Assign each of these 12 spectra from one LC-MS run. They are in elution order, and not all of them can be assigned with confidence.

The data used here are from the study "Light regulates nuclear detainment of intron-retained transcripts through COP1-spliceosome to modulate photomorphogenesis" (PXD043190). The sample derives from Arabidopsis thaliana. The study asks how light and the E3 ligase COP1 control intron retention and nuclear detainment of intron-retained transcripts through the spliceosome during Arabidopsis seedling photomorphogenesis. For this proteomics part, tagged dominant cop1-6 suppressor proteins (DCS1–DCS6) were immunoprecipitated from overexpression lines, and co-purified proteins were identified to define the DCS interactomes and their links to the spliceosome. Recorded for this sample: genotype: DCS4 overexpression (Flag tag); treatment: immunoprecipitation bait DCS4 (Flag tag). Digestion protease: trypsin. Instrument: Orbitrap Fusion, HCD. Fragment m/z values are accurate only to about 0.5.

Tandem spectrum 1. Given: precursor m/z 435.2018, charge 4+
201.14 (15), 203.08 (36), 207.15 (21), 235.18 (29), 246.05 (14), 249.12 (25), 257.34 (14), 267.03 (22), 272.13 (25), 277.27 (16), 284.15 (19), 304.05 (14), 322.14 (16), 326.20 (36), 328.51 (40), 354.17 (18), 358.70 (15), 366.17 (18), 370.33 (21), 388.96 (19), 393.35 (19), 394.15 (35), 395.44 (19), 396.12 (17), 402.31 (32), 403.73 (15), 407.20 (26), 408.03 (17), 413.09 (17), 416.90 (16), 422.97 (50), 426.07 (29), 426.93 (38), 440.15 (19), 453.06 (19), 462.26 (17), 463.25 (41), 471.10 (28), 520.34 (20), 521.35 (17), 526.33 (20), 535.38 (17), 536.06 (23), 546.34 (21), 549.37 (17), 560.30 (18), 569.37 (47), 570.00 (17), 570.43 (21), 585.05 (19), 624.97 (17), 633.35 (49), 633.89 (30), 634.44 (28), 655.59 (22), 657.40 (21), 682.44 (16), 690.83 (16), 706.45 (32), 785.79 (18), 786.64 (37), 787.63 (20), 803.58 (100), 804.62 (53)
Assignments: 284.15 y2, 402.31 y8^2, 422.97 y12^3, 471.10 y9^2, 535.38 y10^2, 569.37 y6, 585.05 y11^2, 633.35 y12^2, 706.45 y7, 803.58 y8, 804.62 y8 isotope
Peptide matches: {"GVAMNPVEHPHGGGNHQ": "99%"}

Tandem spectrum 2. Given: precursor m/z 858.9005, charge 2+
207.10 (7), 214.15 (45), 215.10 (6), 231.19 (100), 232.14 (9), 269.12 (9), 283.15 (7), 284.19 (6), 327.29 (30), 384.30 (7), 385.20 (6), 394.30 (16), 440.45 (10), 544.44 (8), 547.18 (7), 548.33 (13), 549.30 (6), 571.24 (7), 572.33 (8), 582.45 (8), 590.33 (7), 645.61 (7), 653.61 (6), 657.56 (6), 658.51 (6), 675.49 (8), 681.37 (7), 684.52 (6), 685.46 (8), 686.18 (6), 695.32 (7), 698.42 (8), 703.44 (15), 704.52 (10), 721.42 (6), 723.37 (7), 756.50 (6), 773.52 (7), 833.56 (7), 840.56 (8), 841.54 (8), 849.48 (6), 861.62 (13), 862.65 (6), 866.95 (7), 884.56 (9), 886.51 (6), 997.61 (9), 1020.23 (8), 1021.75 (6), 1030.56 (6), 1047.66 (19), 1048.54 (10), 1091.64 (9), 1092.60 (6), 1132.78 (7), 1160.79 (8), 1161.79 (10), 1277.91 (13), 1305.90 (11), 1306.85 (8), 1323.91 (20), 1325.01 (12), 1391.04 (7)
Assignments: 214.15 b2, 231.19 y2, 327.29 b3, 394.30 y3, 440.45 b4, 1021.75 b9, 1091.64 y10, 1092.60 y10 isotope, 1277.91 y11, 1305.90 b12-H2O, 1323.91 b12, 1325.01 b12 isotope
Peptide matches: {"NVIIWGNHSSSQYPD": "98%"}

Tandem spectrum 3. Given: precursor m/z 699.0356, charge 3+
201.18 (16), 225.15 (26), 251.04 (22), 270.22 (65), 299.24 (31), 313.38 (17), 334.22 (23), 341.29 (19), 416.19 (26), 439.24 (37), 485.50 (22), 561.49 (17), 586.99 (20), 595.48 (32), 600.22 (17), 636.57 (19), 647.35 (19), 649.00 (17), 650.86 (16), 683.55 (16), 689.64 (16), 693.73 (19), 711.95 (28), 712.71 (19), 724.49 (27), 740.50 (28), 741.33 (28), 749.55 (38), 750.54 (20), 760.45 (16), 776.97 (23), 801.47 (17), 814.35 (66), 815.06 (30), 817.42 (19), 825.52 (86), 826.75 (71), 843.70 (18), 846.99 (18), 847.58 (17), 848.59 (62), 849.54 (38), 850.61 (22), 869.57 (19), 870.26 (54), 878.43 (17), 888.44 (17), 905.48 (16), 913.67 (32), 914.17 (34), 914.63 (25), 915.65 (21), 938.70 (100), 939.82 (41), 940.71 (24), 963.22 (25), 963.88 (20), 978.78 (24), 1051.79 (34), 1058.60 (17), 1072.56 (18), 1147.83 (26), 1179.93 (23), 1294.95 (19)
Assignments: 270.22 b3, 341.29 b4, 439.24 y4, 595.48 y5, 683.55 y12^2, 724.49 y6, 740.50 y13^2, 801.47 b8, 814.35 y14^2, 825.52 y7, 878.43 y15^2, 913.67 y16^2, 938.70 y8, 939.82 y8 isotope, 963.22 y17^2, 1051.79 y9, 1179.93 y10, 1294.95 y11
Peptide matches: {"AVVAQFNADQLLTERPHVS": "99%"}

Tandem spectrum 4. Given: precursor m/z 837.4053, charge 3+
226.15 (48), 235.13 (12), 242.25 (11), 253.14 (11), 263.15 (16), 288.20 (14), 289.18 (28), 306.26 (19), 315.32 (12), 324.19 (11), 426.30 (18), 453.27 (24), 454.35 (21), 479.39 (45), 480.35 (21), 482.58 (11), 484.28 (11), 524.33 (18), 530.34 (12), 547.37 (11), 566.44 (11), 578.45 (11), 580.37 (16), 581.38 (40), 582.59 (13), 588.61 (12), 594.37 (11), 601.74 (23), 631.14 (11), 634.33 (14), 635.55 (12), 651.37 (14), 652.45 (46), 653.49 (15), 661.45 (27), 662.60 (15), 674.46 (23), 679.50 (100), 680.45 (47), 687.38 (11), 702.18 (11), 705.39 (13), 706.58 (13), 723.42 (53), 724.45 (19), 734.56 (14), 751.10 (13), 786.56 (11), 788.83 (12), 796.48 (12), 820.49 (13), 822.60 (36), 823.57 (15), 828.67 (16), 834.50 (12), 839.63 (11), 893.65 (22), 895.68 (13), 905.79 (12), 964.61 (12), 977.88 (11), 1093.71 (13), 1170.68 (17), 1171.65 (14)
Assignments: 288.20 y2-H2O, 306.26 y2, 426.30 b4, 547.37 y5-H2O, 580.37 b6, 652.45 y6, 653.49 y6 isotope, 661.45 b7-H2O, 662.60 b7-H2O isotope, 679.50 b7, 680.45 b7 isotope, 751.10 b16^2, 786.56 b17^2, 964.61 b21-H2O^2
Peptide matches: {"VTPQPGVPPEEAGAAVAAESSTGTWT": "60%", "other": "40%"}

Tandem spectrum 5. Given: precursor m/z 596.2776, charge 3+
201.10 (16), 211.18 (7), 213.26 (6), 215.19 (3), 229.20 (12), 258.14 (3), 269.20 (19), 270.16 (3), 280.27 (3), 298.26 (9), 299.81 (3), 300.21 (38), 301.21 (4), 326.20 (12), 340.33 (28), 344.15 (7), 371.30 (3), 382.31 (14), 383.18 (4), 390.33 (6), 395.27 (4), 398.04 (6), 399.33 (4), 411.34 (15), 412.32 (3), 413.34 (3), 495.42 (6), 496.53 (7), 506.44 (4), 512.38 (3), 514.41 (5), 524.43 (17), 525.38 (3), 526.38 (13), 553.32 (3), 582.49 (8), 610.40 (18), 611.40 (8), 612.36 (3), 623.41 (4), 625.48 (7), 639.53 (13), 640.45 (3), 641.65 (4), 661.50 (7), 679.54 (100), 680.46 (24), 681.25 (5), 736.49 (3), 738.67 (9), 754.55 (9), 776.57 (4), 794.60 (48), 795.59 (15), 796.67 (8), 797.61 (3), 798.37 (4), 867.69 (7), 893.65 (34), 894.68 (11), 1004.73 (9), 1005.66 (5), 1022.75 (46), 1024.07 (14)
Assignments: 582.49 y13^2, 623.41 b8, 639.53 y15^2, 794.60 b11, 795.59 b11 isotope
Peptide matches: {"SGGYGSGGGGGGRGYGGGGRR via the M+1 peak": "60%", "VIAWYDNEWGYSQR": "5%", "other": "35%"}
More than one peptide fits the precursor and some of the fragments.

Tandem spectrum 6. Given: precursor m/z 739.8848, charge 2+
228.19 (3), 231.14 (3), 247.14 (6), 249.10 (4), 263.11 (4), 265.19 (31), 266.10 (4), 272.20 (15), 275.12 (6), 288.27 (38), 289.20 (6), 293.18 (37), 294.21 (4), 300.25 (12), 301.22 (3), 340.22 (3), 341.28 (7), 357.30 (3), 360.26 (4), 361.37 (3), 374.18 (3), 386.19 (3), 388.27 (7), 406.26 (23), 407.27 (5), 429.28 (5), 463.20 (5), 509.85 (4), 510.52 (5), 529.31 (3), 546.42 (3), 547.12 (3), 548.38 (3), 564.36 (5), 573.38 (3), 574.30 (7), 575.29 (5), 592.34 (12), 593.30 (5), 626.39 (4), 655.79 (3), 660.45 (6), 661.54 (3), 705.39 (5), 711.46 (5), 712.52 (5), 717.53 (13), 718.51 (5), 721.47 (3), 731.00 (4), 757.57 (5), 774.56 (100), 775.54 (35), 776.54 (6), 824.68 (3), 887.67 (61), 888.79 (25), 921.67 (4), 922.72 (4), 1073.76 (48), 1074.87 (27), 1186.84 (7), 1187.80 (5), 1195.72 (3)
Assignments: 265.19 a2, 275.12 b2-H2O, 288.27 y2, 293.18 b2, 388.27 b3-H2O, 406.26 b3, 407.27 b3 isotope, 564.36 a4, 573.38 y5, 574.30 b4-H2O, 592.34 b4, 593.30 b4 isotope, 660.45 y6, 661.54 y6 isotope, 705.39 b5, 717.53 y7, 718.51 y7 isotope, 731.00 prec-H2O^2, 757.57 y8-NH3, 774.56 y8, 775.54 y8 isotope, 887.67 y9, 888.79 y9 isotope, 1073.76 y10, 1074.87 y10 isotope, 1186.84 y11, 1187.80 y11 isotope
Peptide matches: {"EYIWIGGSGIDLR": "99%"}

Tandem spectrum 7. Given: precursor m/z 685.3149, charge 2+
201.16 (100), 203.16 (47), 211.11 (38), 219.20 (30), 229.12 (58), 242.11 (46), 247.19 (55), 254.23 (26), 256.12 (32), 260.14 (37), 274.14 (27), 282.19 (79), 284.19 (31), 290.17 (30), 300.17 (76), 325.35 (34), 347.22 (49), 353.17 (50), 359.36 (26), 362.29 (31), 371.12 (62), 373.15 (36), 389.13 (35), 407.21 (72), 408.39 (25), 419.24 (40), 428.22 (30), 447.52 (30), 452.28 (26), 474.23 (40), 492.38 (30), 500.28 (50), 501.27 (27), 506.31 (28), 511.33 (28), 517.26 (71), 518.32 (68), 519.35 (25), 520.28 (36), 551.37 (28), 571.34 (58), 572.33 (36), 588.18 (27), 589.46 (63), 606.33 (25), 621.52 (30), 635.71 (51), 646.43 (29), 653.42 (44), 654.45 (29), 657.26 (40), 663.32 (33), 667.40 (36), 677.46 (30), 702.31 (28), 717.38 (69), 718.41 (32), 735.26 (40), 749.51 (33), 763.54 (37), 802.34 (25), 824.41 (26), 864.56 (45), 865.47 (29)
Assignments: 201.16 a2, 211.11 b2-H2O, 229.12 b2, 247.19 y2, 282.19 b3-H2O, 300.17 b3, 362.29 y3, 371.12 b4, 500.28 b5-H2O, 506.31 y5, 589.46 b6, 653.42 y6, 717.38 b7, 718.41 b7 isotope, 864.56 b8, 865.47 b8 isotope
Peptide matches: {"EVAAFAQFGSDLD": "99%"}

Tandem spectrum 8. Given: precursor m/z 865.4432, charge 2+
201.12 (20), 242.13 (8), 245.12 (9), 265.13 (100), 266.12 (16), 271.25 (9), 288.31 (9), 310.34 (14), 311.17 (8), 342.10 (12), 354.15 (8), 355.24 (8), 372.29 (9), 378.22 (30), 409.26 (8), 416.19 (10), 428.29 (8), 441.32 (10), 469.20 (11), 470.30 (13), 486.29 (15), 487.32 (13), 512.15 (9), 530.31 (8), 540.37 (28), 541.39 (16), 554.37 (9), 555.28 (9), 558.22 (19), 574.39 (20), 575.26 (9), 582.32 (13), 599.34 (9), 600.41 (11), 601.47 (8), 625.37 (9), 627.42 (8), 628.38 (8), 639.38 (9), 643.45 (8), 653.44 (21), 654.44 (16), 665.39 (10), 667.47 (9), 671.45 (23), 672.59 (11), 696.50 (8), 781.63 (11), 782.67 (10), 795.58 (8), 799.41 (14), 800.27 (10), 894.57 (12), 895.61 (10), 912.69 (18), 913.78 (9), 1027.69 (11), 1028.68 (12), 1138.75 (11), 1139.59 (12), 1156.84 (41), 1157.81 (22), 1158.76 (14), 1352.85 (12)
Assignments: 265.13 y2, 271.25 b4, 354.15 b5-H2O, 372.29 b5, 378.22 y3, 530.31 a6, 540.37 b6-H2O, 558.22 b6, 574.39 y5, 575.26 y5 isotope, 643.45 a7, 653.44 b7-H2O, 671.45 b7, 672.59 b7 isotope, 799.41 b8, 800.27 b8 isotope, 894.57 b9-H2O, 1027.69 b10, 1139.59 b11-NH3, 1156.84 b11, 1157.81 b11 isotope, 1352.85 b13
Peptide matches: {"AAGATWIQLDEPVLVM(+15.99)": "99%"}

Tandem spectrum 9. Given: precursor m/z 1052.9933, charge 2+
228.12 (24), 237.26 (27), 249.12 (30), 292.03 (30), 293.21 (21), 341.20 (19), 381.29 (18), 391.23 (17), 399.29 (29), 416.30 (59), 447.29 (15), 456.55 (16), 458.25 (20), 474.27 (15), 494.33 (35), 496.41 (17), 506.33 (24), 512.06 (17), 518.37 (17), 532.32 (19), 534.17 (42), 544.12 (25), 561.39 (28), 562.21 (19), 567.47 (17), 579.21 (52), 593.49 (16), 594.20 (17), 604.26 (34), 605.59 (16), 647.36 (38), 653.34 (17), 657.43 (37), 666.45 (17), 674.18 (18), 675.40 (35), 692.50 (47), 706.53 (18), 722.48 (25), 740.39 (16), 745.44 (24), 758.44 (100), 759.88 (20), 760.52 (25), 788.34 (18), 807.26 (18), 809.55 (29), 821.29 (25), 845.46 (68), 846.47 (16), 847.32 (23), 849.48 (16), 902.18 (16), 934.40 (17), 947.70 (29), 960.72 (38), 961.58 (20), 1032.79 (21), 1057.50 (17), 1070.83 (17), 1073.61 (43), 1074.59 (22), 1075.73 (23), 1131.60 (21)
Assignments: 399.29 b4-NH3, 416.30 b4, 561.39 b5-H2O, 579.21 b5, 604.26 y5, 675.40 b6-NH3, 692.50 b6, 740.39 y7-H2O, 758.44 y7, 788.34 b7-NH3, 845.46 y8, 846.47 y8 isotope, 960.72 y9, 961.58 y9 isotope, 1032.79 b9, 1073.61 y10, 1074.59 y10 isotope
Peptide matches: {"DGNEYLINLIDSPGHVDFS": "99%"}

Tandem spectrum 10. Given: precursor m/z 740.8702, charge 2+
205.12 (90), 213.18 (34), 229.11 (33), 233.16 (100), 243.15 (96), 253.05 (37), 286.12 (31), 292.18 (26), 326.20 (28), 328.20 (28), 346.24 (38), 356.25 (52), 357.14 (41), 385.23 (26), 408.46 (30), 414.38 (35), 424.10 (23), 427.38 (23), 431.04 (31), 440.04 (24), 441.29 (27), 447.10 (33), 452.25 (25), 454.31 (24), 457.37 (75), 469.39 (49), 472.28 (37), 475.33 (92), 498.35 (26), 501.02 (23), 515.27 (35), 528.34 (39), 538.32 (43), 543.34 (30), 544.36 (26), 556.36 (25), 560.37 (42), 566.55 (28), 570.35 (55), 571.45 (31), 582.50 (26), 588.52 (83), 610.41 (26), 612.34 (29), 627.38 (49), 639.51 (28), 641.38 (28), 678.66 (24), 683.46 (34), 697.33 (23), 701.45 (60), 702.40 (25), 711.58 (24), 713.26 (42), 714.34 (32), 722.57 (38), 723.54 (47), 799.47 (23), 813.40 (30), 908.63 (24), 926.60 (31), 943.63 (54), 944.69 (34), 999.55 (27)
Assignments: 205.12 a2, 233.16 b2, 253.05 y2, 292.18 y3-H2O, 328.20 b3-H2O, 346.24 b3, 475.33 b4, 538.32 y5, 570.35 b5-H2O, 683.46 b6-H2O, 701.45 b6, 702.40 b6 isotope, 943.63 b8, 944.69 b8 isotope
Peptide matches: {"TMLELLNQLDGFS": "99%"}

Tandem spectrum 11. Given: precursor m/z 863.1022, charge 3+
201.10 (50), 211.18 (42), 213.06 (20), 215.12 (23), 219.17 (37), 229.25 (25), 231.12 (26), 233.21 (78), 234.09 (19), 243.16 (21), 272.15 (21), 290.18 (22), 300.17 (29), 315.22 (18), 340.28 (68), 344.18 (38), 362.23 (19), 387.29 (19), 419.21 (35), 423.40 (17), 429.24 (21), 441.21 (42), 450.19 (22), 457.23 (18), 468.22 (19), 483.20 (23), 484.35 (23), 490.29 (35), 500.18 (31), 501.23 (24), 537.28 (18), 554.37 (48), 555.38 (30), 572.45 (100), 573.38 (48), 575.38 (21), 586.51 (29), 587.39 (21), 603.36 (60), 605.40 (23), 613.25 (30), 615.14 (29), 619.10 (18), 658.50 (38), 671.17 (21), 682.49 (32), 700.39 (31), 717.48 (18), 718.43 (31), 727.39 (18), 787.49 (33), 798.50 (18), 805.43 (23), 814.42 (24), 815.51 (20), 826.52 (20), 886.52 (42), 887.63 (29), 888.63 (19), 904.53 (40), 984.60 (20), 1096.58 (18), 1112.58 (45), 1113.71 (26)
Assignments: 219.17 b2, 233.21 y2, 272.15 b3-H2O, 290.18 b3, 362.23 y3, 419.21 b4, 490.29 b5, 572.45 y5, 573.38 y5 isotope, 575.38 a6, 603.36 b6, 700.39 y6, 718.43 b7, 805.43 b8, 886.52 b9-H2O, 887.63 b9-H2O isotope, 904.53 b9
Peptide matches: {"AFAEALDSVPMALAENSGLQPIETL": "99%"}

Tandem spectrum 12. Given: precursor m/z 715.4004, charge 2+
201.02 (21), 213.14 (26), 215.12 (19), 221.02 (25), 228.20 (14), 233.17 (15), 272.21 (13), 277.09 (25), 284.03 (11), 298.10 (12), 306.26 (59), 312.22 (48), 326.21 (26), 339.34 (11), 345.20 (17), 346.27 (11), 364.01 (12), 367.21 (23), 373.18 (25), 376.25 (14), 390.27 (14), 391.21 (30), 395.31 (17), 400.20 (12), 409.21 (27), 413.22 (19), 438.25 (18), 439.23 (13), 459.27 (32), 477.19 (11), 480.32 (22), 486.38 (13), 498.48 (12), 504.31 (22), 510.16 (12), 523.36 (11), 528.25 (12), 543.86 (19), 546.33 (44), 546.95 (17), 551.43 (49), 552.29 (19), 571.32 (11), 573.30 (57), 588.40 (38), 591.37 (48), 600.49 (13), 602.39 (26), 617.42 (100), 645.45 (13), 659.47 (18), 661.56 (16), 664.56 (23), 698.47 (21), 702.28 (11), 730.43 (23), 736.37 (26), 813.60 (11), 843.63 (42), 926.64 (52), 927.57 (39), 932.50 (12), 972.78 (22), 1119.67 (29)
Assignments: 215.12 y2-H2O, 233.17 y2, 272.21 y3-H2O, 339.34 a4, 367.21 b4, 480.32 b5, 486.38 y5-H2O, 504.31 y5, 523.36 a6, 551.43 b6, 552.29 b6 isotope, 664.56 b7, 926.64 b9, 927.57 b9 isotope, 932.50 y9-H2O
Peptide matches: {"IPGVIALFDVDGTL": "35%", "other": "65%"}